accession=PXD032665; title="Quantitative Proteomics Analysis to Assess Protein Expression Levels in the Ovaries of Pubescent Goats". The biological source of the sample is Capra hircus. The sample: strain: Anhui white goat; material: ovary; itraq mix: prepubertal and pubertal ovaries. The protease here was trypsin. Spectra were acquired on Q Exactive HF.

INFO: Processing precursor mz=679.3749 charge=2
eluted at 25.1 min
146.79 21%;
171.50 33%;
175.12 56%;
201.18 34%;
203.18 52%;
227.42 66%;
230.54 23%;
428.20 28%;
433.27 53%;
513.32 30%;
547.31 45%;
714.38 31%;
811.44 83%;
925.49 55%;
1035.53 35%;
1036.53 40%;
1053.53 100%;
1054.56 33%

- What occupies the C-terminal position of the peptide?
  That is arginine (R).

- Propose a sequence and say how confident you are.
  [+304.2054]-QNPSNPLQR, very high

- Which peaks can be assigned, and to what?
  175.12	y1+
433.27	b1+
513.32	y4+
547.31	b2+
714.38	y6+
811.44	y7+
925.49	y8+

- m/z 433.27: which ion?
  The signal at m/z 433.27 corresponds to b1+, namely the first residue (Q), charge 1+.